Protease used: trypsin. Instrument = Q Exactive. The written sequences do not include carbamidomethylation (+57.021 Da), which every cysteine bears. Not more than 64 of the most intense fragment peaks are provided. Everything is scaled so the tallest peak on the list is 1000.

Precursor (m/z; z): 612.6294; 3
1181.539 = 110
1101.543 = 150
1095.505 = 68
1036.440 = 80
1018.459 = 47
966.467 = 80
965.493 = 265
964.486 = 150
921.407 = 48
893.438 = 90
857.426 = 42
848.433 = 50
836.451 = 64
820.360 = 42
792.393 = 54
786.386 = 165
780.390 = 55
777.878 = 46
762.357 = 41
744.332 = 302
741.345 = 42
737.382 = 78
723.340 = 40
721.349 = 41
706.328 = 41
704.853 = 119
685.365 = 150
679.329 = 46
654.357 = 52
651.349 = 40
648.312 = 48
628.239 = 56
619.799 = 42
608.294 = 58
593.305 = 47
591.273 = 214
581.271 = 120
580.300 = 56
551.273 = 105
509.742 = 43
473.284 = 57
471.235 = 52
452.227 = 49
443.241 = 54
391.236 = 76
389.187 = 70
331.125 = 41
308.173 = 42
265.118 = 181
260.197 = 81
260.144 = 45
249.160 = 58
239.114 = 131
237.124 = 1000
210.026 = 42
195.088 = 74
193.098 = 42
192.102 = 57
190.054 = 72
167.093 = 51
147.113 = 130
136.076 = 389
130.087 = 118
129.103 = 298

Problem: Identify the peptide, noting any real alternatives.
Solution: TYYLGHHATAQSDMIK (0.99)

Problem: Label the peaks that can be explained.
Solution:
- a2+, 237.12
- Imm-Y, 136.08
- y1-H2O+, 129.10
- b2+, 265.12
- y14++, 786.39
- y9+, 964.49
- y10+, 1101.54
- y1+, 147.11
- y13++, 704.85
- y1-NH3+, 130.09
- y10++, 551.27
- y8+, 893.44
- y2+, 260.20
- y3+, 391.24
- int(GH), 195.09
- y7+, 792.39
- int(YLGH), 471.24
- int(GH-CO), 167.09
- y12++, 648.31
- y5+, 593.31
- y14-NH3++, 777.88
- y11++, 619.80
- int(LGH), 308.17
- y6+, 721.35
- int(QSD), 331.13

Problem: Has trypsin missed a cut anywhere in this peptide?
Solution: No missed cleavages.